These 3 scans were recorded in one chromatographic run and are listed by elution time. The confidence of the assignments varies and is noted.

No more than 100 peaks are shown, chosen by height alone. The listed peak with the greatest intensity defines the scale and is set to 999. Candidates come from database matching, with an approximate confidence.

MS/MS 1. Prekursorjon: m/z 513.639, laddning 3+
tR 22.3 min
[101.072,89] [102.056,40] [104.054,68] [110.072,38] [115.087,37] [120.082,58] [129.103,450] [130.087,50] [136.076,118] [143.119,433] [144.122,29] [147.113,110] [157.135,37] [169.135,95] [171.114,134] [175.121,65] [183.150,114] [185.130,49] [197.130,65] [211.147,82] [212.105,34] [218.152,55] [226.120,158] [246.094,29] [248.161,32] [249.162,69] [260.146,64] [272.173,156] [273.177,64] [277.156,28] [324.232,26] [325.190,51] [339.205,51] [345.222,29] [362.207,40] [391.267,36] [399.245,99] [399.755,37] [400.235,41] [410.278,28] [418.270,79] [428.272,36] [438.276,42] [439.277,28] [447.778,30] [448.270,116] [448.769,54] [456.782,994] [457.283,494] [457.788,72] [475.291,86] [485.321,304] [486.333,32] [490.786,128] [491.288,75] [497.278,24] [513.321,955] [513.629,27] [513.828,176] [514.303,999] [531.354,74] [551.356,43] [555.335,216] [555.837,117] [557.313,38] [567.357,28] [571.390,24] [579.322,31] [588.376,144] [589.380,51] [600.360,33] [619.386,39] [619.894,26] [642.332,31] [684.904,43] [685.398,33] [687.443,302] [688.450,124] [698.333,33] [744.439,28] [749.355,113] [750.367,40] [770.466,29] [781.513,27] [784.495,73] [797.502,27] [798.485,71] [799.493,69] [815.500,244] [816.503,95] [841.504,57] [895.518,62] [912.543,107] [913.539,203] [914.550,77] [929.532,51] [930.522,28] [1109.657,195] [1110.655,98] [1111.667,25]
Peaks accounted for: 147.113 = y1 +K, 218.152 = y2 +A, 418.270 = y4 +TV, 531.354 = y5 +L, 784.495 = y8 +GT[Dehydrated]I, 913.539 = y9 +E, 1109.657 = y11 +PV, 555.335 = y11++, 619.386 = y12++ +K, 684.904 = y13++ +M, 171.114 = b2 +AV, 129.103 = y1-H2O, 130.087 = y1-NH3, 448.270 = y9-H2O++, 143.119 = a2, 102.056 = imm(E), 104.054 = imm(M), 144.122 = a2 isotope, 448.769 = y9-H2O++ isotope, 555.837 = y11++ isotope, 1110.655 = y11 isotope, 1111.667 = y11 2nd isotope
Candidate: AVMKPVEGT[Dehydrated]ILTVAK
Conf.: 0.80
Precursor neutral mass: 1537.895 Da

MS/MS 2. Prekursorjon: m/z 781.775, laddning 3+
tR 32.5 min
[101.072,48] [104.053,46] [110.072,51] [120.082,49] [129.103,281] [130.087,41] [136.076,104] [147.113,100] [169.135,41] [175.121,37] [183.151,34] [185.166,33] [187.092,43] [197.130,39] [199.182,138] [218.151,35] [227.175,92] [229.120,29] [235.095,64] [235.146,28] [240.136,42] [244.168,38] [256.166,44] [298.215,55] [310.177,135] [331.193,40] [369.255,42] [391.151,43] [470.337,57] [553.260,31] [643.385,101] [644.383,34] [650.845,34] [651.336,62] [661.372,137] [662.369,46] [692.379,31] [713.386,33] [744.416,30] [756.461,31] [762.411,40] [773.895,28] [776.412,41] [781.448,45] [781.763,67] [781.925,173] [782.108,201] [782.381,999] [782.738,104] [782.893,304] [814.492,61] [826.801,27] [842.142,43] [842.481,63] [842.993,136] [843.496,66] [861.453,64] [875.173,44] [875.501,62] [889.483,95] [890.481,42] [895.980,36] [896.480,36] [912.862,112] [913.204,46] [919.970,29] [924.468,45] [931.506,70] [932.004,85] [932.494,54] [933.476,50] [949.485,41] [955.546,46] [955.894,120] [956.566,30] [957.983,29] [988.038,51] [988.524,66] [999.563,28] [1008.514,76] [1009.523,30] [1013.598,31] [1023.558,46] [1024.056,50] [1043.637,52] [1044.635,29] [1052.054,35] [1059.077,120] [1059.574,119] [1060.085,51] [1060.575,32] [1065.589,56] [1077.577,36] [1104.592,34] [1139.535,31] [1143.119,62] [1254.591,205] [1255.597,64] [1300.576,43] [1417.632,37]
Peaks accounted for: 147.113 = y1 +K, 218.151 = y2 +A, 1043.637 = y9, 895.980 = y16++, 931.506 = y17++ +A, 988.038 = y18++ +L, 1023.558 = y19++ +A, 1059.077 = y20++ +A, 227.175 = b2 +LL, 298.215 = b3 +A, 369.255 = b4 +A, 650.845 = b13++, 129.103 = y1-H2O, 130.087 = y1-NH3, 199.182 = a2, 256.166 = int LAA, 101.072 = imm(Q), 120.082 = imm(F), 896.480 = y16++ isotope, 932.004 = y17++ isotope, 1024.056 = y19++ isotope, 1044.635 = y9 isotope, 1059.574 = y20++ isotope
Candidate: LLAALAAEGKPQDPLFQQIVAK with a sodium ion in place of a proton (+21.982 Da); the site is not settled
Conf.: 0.40
Precursor neutral mass: 2342.303 Da

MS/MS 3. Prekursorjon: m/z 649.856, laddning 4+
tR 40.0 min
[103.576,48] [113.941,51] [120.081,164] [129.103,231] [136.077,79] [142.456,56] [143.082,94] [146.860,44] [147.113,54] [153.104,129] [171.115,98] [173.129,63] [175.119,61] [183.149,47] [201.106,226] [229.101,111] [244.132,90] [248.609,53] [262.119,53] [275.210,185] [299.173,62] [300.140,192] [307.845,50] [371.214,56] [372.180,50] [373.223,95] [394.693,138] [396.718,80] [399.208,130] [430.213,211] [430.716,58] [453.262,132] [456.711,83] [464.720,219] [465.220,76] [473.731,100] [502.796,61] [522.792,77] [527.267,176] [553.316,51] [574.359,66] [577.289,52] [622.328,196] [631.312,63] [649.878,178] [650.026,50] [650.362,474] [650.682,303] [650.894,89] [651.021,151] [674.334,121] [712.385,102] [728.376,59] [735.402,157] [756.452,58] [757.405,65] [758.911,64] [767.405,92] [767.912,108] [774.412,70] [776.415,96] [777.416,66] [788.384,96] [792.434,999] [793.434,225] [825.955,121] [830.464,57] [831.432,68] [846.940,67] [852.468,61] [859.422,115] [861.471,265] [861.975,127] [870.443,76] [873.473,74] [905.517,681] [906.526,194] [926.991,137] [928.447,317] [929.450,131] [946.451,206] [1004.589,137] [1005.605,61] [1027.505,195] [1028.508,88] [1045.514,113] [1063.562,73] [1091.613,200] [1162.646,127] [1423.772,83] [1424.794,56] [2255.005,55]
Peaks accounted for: 147.113 = y1 +K, 275.210 = y2 +K, 622.328 = y5 +TMD, 735.402 = y6 +L, 792.434 = y7 +G, 396.718 = y7++, 905.517 = y8 +I, 453.262 = y8++, 1004.589 = y9 +V, 502.796 = y9++, 1091.613 = y10 +S, 1162.646 = y11 +A, 1423.772 = y13 +FN, 712.385 = y13++, 776.415 = y14++ +Q, 825.955 = y15++ +V, 861.471 = y16++ +A, 926.991 = y17++ +M, 873.473 = b7, 129.103 = y1-H2O, 774.412 = y7-H2O, 767.405 = y14-H2O++, 767.912 = y14-NH3++, 852.468 = y16-H2O++, 171.115 = int AV, 201.106 = int PM-CO, 229.101 = int PM, 244.132 = int DK, 262.119 = int FN, 299.173 = int AVQ, 300.140 = int PMA, 399.208 = int PMAV, 430.213 = int MAVQ, 527.267 = int PMAVQ, 674.334 = int PMAVQF, 120.081 = imm(F), 793.434 = y7 isotope, 861.975 = y16++ isotope, 906.526 = y8 isotope
Candidate: IERVFPMAVQFNASVIGLTMDKK picked at isotope +2
Conf.: 0.99
Monoisotopic mass: 2593.3760 Da
Backbone bonds with an ion: 14 of 22
Precursor neutral mass: 2595.395 Da (M+2 peak)

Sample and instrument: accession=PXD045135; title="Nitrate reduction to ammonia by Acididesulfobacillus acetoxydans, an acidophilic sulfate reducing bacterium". The sample is from Acididesulfobacillus acetoxydans. The sample: strain: DSM 29876; material: cells; medium: anoxic basal medium with glycerol and yeast extract; time: mid-exponential phase; treatment: nitrate as electron acceptor (20 mM nitrate). Digestion: trypsin. Instrument: Orbitrap Exploris 480 (fragmentation by HCD).